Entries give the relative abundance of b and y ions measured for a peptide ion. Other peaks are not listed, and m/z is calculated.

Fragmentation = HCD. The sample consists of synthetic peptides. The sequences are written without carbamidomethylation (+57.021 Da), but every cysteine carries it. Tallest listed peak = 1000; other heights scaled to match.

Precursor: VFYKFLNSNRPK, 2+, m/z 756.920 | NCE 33
(147.113; 97) "y1"
(244.166; 97) "y2"
(247.144; 500) "b2"
(410.207; 69) "b3"
(514.310; 69) "y4"
(538.302; 56) "b4"
(552.320; 250) "y9^2"
(601.342; 153) "y5"
(633.851; 264) "y10^2"
(685.371; 153) "b5"
(707.385; 181) "y11^2"
(715.385; 458) "y6"
(798.455; 83) "b6"
(828.469; 514) "y7"
(975.537; 1000) "y8"
(1103.632; 250) "y9"
(1266.695; 222) "y10"

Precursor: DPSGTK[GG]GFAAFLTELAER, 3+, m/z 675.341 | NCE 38
(175.119; 210) "y1"
(213.087; 90) "b2"
(300.119; 60) "b3"
(304.162; 50) "y2"
(357.140; 20) "b4"
(375.199; 180) "y3"
(458.188; 40) "b5"
(488.283; 310) "y4"
(523.749; 20) "b10^2"
(617.325; 320) "y5"
(700.326; 50) "b6"
(718.373; 1000) "y6"
(757.348; 20) "b7"
(831.457; 520) "y7"
(904.416; 40) "b8"
(975.453; 50) "b9"
(978.525; 290) "y8"
(1046.490; 120) "b10"
(1049.563; 110) "y9"
(1120.600; 60) "y10"
(1193.559; 50) "b11"
(1324.690; 30) "y12"

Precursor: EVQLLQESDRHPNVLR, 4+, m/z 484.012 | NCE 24
(175.119; 25) "y1"
(229.118; 62) "b2"
(299.687; 185) "y5^2"
(357.177; 25) "b3"
(408.214; 62) "y10^3"
(445.893; 37) "b11^3"
(446.267; 62) "y7^2"
(450.901; 321) "y11^3"
(488.595; 815) "y12^3"
(501.314; 12) "y4"
(503.781; 12) "y8^2"
(526.290; 1000) "y13^3"
(547.297; 74) "y9^2"
(568.976; 531) "y14^3"
(598.367; 37) "y5"
(601.999; 25) "y15^3"
(611.818; 161) "y10^2"
(675.847; 173) "y11^2"
(732.389; 111) "y12^2"
(788.931; 25) "y13^2"